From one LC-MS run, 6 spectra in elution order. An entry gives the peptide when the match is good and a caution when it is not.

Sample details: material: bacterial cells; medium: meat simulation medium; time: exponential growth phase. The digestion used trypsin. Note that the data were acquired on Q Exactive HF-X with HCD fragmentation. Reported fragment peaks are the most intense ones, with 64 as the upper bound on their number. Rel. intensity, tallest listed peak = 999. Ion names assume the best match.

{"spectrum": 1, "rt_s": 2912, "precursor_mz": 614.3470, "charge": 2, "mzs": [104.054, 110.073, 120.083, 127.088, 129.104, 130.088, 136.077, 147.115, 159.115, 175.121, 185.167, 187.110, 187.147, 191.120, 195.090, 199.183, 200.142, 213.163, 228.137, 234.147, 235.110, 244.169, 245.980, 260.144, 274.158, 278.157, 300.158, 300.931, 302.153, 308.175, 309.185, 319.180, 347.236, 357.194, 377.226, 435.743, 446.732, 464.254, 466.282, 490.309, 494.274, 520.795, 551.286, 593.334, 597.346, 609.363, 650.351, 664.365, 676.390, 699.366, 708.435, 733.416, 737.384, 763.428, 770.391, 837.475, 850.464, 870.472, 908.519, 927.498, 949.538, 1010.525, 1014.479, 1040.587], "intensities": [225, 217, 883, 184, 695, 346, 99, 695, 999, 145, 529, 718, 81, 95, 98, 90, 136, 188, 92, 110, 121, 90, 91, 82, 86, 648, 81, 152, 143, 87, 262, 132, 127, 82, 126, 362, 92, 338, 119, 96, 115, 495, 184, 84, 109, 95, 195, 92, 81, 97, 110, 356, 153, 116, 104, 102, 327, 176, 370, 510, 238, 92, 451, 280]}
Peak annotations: 147.115 is y1 +K, 278.157 is y2 +M, 377.226 is y3 +V, 490.309 is y4 +L, 676.390 is y5 +W, 733.416 is y6 +G, 870.472 is y7 +H, 435.743 is y7 2+, 927.498 is y8 +G, 464.254 is y8 2+, 1040.587 is y9 +I, 520.795 is y9 2+, 187.110 is b2 +SV, 494.274 is b5 +IGH, 737.384 is b7 +GW, 850.464 is b8 +L, 949.538 is b9 +V, 129.104 is y1-H2O, 130.088 is y1-NH3, 260.144 is y2-H2O, 159.115 is a2, 466.282 is a5, 185.167 is internal-VI-CO, 195.090 is internal-GH, 213.163 is internal-VI, 308.175 is internal-IGH, 357.194 is internal-GWL, 104.054 is immonium M, 110.073 is immonium H
Likeliest peptide: SVIGHGWLVMK at M+1
Assignment confidence: very strong
Chemical formula: C57H91N15O13S; From protein: Methionine--tRNA ligase (metG, A0A9Q3XSQ8); Stretches of unproven order: S1-V2

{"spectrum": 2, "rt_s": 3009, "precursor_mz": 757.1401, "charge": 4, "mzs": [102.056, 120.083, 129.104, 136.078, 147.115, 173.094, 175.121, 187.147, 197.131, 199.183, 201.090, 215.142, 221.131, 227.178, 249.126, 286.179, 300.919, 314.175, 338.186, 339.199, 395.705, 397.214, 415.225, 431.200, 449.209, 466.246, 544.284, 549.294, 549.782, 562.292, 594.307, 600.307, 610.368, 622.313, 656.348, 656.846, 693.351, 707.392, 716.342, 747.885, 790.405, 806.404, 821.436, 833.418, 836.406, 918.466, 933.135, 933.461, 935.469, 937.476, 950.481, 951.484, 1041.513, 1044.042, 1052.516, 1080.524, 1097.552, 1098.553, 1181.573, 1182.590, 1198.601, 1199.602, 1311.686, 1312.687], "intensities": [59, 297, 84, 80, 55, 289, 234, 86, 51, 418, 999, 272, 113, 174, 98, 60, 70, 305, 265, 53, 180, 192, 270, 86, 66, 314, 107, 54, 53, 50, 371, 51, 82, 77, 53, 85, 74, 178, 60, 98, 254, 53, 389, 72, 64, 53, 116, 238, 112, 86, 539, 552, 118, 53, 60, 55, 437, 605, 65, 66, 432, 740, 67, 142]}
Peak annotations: 147.115 is y1 +K, 622.313 is y6, 693.351 is y7 +A, 790.405 is y8 +P, 395.705 is y8 2+, 937.476 is y9 +F, 1041.513 is y19 2+, 933.135 is y25 3+, 227.178 is b2 +LL, 1044.042 is b18 2+, 129.104 is y1-H2O, 199.183 is a2, 102.056 is immonium E, 120.083 is immonium F, 136.078 is immonium Y
Likeliest peptide: LLTVTNHYPYELDKGNIDFPATTTGDK at M+2
Assignment confidence: moderate
Close rivals: LLTVTN(deam)HYPYELDKGNIDFPATTTGDK at M+1, very weak
From protein: LTA synthase family protein (C122C_0978, A0A9Q3SXR4)

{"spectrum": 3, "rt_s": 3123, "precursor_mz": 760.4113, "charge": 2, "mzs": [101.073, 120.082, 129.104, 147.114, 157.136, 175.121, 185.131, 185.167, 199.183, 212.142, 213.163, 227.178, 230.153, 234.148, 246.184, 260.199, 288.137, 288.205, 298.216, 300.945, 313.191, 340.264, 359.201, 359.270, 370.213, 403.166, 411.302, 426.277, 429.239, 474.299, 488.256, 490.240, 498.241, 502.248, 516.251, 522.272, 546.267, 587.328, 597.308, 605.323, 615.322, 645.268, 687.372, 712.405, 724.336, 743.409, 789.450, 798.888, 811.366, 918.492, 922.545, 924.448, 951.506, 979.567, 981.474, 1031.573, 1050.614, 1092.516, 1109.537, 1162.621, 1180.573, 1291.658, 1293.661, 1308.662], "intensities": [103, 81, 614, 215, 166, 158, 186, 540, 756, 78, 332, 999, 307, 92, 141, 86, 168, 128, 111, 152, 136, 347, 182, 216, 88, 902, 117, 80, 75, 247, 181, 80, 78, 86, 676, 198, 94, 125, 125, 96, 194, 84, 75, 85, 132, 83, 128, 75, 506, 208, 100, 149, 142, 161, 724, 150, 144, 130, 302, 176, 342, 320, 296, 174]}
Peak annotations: 175.121 is y1 +R, 522.272 is y4 +AFE, 724.336 is y6 +SD, 811.366 is y7 +S, 924.448 is y8 +I, 981.474 is y9 +G, 1109.537 is y10 +Q, 1180.573 is y11 +A, 1293.661 is y12 +L, 227.178 is b2 +II, 340.264 is b3 +L, 411.302 is b4 +A, 1092.516 is y10-NH3, 546.267 is y10-H2O 2+, 199.183 is a2, 298.216 is internal-ILA, 313.191 is internal-LAQ, 370.213 is internal-LAQG, 426.277 is internal-ILAQ, 101.073 is immonium Q, 120.082 is immonium F
Likeliest peptide: IILAQGISSDAFER
Assignment confidence: strong
Chemical formula: C67H110N18O22; Precursor mass error: +2.5 ppm; Stretches of unproven order: S9-D10, A11-E13

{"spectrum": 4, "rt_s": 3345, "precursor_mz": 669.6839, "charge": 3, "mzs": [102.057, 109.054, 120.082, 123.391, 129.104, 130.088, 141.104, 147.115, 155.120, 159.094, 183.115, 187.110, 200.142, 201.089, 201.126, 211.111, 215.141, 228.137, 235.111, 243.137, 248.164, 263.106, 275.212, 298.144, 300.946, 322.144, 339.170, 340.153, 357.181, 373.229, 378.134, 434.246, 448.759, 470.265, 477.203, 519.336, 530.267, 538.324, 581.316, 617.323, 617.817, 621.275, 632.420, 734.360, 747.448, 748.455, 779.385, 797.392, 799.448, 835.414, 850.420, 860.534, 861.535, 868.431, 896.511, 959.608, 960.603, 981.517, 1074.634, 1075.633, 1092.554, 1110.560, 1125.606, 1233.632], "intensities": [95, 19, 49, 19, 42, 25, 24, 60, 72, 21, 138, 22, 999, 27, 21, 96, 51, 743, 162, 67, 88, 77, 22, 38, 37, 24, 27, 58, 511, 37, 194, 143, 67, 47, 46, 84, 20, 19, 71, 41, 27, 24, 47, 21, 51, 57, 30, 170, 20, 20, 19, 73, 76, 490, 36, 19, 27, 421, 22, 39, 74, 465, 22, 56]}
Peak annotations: 147.115 is y1 +K, 896.511 is y8, 448.759 is y8 2+, 235.111 is b2 +FS, 129.104 is y1-H2O, 130.088 is y1-NH3, 102.057 is immonium E, 120.082 is immonium F
Likeliest peptide: FSEQQFIPMPPTGIHFK at M+3
Assignment confidence: weak
Close rivals: EINKMEEDGTFEVLPKK, very weak

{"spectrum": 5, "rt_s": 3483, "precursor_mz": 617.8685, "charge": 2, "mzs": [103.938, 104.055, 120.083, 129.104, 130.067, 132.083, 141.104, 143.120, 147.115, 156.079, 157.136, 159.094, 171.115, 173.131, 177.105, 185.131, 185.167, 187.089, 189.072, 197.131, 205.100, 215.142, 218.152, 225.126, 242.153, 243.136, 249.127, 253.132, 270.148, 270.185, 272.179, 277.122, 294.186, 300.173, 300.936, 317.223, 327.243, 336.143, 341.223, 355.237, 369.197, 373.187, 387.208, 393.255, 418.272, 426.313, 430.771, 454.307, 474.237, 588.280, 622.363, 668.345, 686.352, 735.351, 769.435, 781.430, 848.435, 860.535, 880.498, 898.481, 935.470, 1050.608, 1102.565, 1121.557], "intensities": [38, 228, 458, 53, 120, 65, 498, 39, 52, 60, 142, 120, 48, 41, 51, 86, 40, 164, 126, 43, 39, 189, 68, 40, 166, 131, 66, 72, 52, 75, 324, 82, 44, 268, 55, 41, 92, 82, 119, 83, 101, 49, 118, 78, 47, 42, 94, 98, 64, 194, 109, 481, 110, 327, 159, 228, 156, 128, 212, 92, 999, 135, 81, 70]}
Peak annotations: 668.345 is y6, 781.430 is y7 +I, 880.498 is y8 +V, 1050.608 is y10 +GL, 185.131 is b2 +AI, 242.153 is b3 +G, 355.237 is b4 +L, 454.307 is b5 +V, 157.136 is a2, 327.243 is a4, 426.313 is a5
Likeliest peptide: AIGLVIPELD(-h2o)GR
Assignment confidence: very weak
Close rivals: AIGLVIPE(-h2o)LDGR, very weak

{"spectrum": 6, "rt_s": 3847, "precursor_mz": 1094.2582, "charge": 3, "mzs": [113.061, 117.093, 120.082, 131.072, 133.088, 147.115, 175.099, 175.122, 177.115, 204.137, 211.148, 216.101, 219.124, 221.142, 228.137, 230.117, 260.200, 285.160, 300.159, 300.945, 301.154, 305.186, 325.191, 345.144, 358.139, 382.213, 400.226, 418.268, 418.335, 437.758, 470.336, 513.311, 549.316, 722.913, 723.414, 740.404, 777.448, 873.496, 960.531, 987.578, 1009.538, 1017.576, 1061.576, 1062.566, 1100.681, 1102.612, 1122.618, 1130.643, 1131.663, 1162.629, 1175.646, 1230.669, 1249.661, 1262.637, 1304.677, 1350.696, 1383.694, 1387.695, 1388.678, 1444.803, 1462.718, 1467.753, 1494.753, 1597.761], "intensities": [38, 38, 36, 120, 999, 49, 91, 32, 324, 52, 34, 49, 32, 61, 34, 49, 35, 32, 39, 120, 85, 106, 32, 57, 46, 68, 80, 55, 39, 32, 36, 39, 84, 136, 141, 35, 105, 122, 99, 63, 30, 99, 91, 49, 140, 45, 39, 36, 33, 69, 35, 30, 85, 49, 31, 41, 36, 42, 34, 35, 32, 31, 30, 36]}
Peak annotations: 147.115 is y1 +K, 204.137 is y2 +G, 305.186 is y3 +T, 418.268 is y4 +I, 549.316 is y5 +M, 873.496 is y8 +PNI, 960.531 is y9 +S, 1061.576 is y10 +T, 1162.629 is y11 +T, 1249.661 is y12 +S, 1350.696 is y13 +T, 1494.753 is y15 +GS, 777.448 is b6, 437.758 is b7 2+ +P, 987.578 is b8 +L, 1100.681 is b9 +I, 1444.803 is b12 +TNE, 722.913 is b12 2+, 325.191 is internal-NPL, 345.144 is internal-TNE, 120.082 is immonium F, 723.414 is b12 2+ iso1
Likeliest peptide: RLVFFNPLITNEILDGSTSTTSPNIMITGK at M+1
Assignment confidence: strong
Chemical formula: C146H239N37O46S; From protein: ATP-binding protein (KIJ12_01820, A0A9Q3XSH8); Stretches of unproven order: R1-N6, T10-E12, I13-D15, G16-S17, P23-I25